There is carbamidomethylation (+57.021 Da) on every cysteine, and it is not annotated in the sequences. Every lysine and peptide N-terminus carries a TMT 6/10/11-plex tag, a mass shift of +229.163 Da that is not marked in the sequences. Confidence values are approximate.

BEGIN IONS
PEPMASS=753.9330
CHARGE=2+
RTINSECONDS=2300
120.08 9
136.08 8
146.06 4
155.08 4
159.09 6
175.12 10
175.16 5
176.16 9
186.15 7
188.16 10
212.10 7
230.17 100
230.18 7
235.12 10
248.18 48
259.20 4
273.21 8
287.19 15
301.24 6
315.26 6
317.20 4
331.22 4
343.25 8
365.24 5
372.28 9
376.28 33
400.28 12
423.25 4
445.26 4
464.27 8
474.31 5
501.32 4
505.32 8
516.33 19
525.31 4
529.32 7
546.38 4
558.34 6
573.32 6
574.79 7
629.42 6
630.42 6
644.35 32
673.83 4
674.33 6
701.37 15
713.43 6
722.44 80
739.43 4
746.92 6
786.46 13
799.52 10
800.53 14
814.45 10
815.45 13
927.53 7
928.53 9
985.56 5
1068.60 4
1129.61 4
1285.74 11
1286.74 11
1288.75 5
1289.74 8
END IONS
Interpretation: GLEDGLLGM[+15.9949]K [99%]
Mass error: -1.0 ppm | Intensity explained: 40% | Bonds covered: 8 of 9 | From protein: peptidylprolyl isomerase (Fkbp15, A0A8I6A7U0) | Organism: Rattus norvegicus | Measured neutral mass: 1505.851 Da | Stretches of unproven order: G8-M9
Peak labels: intact tag (230.17); a1 (259.20); b1 (287.19); a2 (372.28); y1 (376.28); b2 (400.28); a3 (501.32); y3-CH4SO (516.33); b3 (529.32); y4-CH4SO (629.42); b4 (644.35); b5 (701.37); a6 (786.46); y6-CH4SO (799.52); b6 (814.45); b7 (927.53)

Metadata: The biological source of the sample is Rattus norvegicus. The sample: material: whole brain. Cleavage enzyme: trypsin. Acquisition: HCD on Orbitrap Fusion.